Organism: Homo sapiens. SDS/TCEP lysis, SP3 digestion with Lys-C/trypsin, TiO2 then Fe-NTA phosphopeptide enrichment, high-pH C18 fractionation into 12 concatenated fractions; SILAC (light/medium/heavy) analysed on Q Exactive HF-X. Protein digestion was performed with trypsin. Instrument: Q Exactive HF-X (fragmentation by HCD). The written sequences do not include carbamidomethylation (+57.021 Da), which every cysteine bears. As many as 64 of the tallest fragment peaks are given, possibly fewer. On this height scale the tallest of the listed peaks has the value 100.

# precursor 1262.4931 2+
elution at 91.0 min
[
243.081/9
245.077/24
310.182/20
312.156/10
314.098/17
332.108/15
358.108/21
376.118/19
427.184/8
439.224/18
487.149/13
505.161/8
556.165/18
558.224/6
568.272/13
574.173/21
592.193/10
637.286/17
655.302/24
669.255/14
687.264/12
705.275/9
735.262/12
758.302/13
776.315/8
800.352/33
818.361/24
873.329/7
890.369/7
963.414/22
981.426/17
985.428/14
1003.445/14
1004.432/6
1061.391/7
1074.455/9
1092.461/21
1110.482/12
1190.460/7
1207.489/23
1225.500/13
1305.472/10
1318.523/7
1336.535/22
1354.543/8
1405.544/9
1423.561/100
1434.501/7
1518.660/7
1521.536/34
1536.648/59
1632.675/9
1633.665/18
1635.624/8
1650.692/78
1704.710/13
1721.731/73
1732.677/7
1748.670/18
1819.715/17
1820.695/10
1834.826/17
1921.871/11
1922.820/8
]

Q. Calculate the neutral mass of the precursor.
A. In daltons, 2522.972, from (m/z − 1.00728) × 2.

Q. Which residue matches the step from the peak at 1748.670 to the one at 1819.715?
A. They sit 71.045 apart, and that matches alanine (A) (residue mass 71.037).

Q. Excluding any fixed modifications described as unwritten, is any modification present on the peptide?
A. Affirmative: phosphorylation on S16 and a heavy SILAC label on R20.

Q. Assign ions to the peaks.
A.
* 310.18 = y2
* 439.22 = y3
* 568.27 = y4
* 735.26 = y5
* 1061.39 = y7
* 1305.47 = y9
* 1434.50 = y10
* 1521.54 = y11
* 1748.67 = y13
* 1819.72 = y14
* 376.12 = b3
* 505.16 = b4
* 592.19 = b5
* 705.28 = b6
* 776.32 = b7
* 890.37 = b8
* 1003.45 = b9
* 637.29 = y5-H3PO4
* 800.35 = y6-H3PO4
* 963.41 = y7-H3PO4
* 1092.46 = y8-H3PO4
* 1207.49 = y9-H3PO4
* 1336.54 = y10-H3PO4
* 1423.56 = y11-H3PO4
* 1536.65 = y12-H3PO4
* 1650.69 = y13-H3PO4
* 1721.73 = y14-H3PO4
* 1834.83 = y15-H3PO4
* 243.08 = b2-H2O
* 358.11 = b3-H2O
* 487.15 = b4-H2O
* 574.17 = b5-H2O
* 687.26 = b6-H2O
* 758.30 = b7-H2O
* 873.33 = b8-NH3
* 985.43 = b9-H2O
* 245.08 = int. DE
* 314.10 = int. DES-H2O
* 332.11 = int. DES

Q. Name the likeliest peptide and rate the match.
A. EMDESLANLSEDEYYS(+79.97)EEER(+6.02)
Match confidence: almost certain
Close rivals: nothing close

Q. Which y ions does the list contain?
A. y2, y3, y4, y5, y7, y9, y10, y11, y13 and y14.

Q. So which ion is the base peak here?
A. At m/z 1423.561 the ion is y11-H3PO4, which denotes the last 11 residues (SEDEYYSEEER), charge 1+ after loss of phosphoric acid.

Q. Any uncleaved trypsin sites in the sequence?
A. None present.

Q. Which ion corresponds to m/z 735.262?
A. Peak at m/z 735.262, assigned y5: the last 5 residues (SEEER), charge 1+.